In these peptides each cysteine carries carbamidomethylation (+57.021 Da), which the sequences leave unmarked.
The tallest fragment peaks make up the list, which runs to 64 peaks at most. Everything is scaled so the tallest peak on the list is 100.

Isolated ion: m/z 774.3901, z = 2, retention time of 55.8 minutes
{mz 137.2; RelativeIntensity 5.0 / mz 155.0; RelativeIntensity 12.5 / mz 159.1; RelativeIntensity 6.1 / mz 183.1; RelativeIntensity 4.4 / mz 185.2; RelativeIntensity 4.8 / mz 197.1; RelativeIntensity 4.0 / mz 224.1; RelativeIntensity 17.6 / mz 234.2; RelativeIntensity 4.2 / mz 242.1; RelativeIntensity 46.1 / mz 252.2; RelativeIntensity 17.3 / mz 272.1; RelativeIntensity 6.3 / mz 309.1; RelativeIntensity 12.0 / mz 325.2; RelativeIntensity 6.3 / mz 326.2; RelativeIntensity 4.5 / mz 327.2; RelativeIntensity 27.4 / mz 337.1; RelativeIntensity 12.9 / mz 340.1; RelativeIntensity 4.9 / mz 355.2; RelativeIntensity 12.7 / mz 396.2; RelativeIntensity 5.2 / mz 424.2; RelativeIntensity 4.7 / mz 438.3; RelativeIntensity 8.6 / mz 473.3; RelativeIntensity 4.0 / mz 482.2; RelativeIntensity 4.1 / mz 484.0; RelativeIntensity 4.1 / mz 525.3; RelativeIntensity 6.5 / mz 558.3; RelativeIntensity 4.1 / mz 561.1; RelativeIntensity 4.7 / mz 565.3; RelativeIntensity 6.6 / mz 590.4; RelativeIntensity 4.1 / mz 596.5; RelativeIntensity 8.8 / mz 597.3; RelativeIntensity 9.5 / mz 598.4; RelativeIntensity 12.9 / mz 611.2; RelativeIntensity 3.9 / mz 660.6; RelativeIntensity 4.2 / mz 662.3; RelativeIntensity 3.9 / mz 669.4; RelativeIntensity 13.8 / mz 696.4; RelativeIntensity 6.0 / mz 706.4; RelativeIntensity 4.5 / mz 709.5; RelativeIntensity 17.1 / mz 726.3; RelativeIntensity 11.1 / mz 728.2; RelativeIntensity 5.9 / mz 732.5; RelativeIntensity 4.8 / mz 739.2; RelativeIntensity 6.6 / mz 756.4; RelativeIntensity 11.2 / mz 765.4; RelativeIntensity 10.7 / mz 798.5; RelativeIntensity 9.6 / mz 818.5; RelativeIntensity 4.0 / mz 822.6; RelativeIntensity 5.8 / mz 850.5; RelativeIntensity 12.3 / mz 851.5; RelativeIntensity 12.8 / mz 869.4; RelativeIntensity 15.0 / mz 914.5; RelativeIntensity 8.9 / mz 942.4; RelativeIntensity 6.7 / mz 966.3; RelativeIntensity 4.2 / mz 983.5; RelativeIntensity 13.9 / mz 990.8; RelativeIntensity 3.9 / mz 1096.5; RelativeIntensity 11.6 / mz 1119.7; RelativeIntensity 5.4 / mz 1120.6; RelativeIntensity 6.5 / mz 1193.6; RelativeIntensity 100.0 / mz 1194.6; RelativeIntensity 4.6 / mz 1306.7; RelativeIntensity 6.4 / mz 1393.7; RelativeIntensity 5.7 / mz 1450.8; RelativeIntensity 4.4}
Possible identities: {"PGSLPLNAEACWPK(+8.01)": "99%"}
Calculated monoisotopic mass: 1546.7693 Da
Share of listed intensity explained: 66%
Cleavages seen: 11 of 13
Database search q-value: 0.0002
Precursor neutral mass: 1546.766 Da
Residues the ladder does not order: G2-S3, P13-K14
Fragment ions: y2 252.2; y3 438.3; y4 598.4; y5 669.4; y6 798.5; y7 869.4; y8 983.5; y9 1096.5; y10 1193.6; y10 2+ 597.3; y11 1306.7; y13 1450.8; y13 2+ 726.3; b3 242.1; b4 355.2; b6 565.3; y2-H2O 234.2; y8-NH3 966.3; b3-H2O 224.1; b4-H2O 337.1; b7-NH3 662.3; b8-H2O 732.5; a4 327.2; a5 424.2; a9 851.5; b2 or y1 155.0; precursor-H2O 2+ 765.4; immonium W 159.1; y10 isotope 1194.6

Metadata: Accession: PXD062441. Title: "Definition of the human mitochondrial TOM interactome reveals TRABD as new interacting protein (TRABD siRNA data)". Sample origin: Homo sapiens. The sample: strain: HEK293 Flp-In T-REx; material: whole cell lysate; medium: SILAC DMEM high glucose with 10% dialyzed FBS; time: 72 h after siRNA transfection; silac mix: TRABD siRNA versus non-targeting siRNA. Digested with trypsin. The instrument in this experiment was Orbitrap Ascend; ions were fragmented by HCD. Fragments were measured at unit resolution, so match them within 0.5 m/z.